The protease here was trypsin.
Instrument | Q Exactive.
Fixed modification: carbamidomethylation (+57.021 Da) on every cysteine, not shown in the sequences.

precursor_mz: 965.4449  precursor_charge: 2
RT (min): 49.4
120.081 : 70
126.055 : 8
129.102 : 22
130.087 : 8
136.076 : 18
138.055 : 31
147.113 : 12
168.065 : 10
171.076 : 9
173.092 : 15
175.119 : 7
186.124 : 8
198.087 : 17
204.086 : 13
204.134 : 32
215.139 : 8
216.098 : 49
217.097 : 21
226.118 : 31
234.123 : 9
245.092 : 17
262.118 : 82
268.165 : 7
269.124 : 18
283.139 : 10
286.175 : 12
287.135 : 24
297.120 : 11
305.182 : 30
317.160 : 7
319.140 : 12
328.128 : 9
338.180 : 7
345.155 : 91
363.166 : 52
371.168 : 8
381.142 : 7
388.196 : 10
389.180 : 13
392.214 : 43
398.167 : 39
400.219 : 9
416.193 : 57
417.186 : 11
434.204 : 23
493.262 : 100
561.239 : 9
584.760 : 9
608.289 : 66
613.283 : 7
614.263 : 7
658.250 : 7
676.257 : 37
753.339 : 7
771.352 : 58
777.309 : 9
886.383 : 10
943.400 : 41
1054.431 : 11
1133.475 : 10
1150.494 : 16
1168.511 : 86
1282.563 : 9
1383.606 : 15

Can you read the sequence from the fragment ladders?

The precursor appears at m/z 965.4449 with charge 2+; its neutral mass is 1928.875 Da.

From the C-terminus, the y series, with water plus one proton (19.018) as its origin:
y1 147.113: +128.095 = K
y2 204.134: +57.021 = G
y3 305.182: +101.048 = T
y4 392.214: +87.032 = S
y5 493.262: +101.048 = T
y6 608.289: +115.027 = D
y7 771.352: +163.063 = Y
y8 886.383: +115.031 = D
y9 943.400: +57.017 = G
y11 1168.511: +225.111 = a gap, perhaps P + Q
y12 1282.563: +114.052 = N
y13 1383.606: +101.043 = T
Remainder from the last y ion to MH+: 546.28 = a gap of unknown composition

b ladder as read from the N-terminus, with a proton (1.007) as the base:
b2 262.118: +261.111 = a gap, perhaps F + N
b3 363.166: +101.048 = T
b4 434.204: +71.038 = A

b 434.204 plus y 1383.606 differs from the neutral mass plus two protons by 113.08 = L/I

Putting the steps together: <gap 261.111>TALTN<gap 225.111>GDYDTSTGK. This is not a full sequence. Mass does not tell L from I, so L stands for either.

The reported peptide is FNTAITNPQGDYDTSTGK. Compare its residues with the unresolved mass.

- FN: calculated 261.111, observed 261.111
- PQ: calculated 225.111, observed 225.111
The whole peptide comes to 1928.875 Da, against 1928.875 measured.

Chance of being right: 0.99
Fragment matches:
imm(F) 120.081
y1-18 129.102
y1-17 130.087
imm(Y) 136.076
y1 147.113
internal TA 173.092
y2-18 186.124
internal NT-18 198.087
y2 204.134
internal IT 215.139
internal NT 216.098
internal PQ 226.118
a2 234.123
b2-17 245.092
b2 262.118
internal TAI-18 268.165
internal NTA-18 269.124
internal PQG 283.139
internal TAI 286.175
internal NTA 287.135
y3 305.182
b3-18 345.155
b3 363.166
y4 392.214
internal PQGD 398.167
internal NTAI 400.219
b4-18 416.193
b4 434.204
y5 493.262
y11^2 584.760
y6 608.289
internal PQGDYD 676.257
y7-18 753.339
y7 771.352
y8 886.383
y9 943.400
y10-17 1054.431
y11-18 1150.494
y11 1168.511
y12 1282.563
y13 1383.606